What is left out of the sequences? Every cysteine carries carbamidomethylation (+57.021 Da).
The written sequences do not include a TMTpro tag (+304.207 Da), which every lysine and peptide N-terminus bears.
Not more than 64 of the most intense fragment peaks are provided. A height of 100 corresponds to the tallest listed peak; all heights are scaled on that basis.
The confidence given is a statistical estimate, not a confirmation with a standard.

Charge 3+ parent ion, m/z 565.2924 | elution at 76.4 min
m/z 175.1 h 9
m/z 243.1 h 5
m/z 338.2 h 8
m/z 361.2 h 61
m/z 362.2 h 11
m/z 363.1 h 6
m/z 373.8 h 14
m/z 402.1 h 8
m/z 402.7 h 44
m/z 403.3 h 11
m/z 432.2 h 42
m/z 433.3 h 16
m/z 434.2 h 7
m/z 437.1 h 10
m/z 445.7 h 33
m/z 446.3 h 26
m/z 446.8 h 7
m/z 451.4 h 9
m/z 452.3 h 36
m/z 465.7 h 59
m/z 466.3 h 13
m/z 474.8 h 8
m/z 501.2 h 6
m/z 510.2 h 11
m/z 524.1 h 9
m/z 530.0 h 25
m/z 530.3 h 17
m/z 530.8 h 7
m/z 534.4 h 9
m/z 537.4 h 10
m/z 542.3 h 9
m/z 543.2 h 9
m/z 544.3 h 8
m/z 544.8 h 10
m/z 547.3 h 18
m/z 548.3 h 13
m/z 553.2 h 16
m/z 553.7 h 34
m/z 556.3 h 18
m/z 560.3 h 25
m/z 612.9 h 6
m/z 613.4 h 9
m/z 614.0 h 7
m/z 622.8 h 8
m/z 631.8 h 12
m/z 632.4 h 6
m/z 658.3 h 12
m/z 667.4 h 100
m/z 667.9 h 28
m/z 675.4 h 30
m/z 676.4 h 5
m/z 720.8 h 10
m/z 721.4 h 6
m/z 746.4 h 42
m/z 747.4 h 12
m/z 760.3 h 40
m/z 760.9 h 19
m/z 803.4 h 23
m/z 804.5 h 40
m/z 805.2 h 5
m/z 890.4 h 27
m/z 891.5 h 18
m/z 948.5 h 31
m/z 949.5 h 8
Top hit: GAELESGWQAWR (confident, 99%)
Calculated monoisotopic mass: 1692.8545 Da
Bonds covered: 8 of 11
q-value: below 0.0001
Residues whose order the peaks leave open: G1-L4
Assignments:
- 175.1: y1
- 338.2: b4²⁺
- 361.2: y2
- 373.8: y5²⁺
- 402.1: y6²⁺
- 432.2: y3
- 445.7: y7²⁺
- 465.7: b7-H2O²⁺
- 474.8: b7²⁺
- 501.2: y8-H2O²⁺
- 510.2: y8²⁺
- 534.4: a3
- 542.3: y4-H2O
- 560.3: y4
- 675.4: b4
- 676.4: b4+i
- 746.4: y5
- 747.4: y5+i
- 760.3: b11²⁺
- 803.4: y6
- 804.5: b5
- 890.4: y7
- 948.5: b7
- 949.5: b7+i

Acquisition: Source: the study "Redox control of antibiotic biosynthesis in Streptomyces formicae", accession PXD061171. Species sampled: Streptomyces formicae. The sample: material: whole-cell biomass; medium: SFM agar; time: 5 days growth. The digesting enzyme was trypsin. The spectra come from Orbitrap Eclipse, and fragmentation was by CID. Fragments were measured at unit resolution, so match them within 0.5 m/z.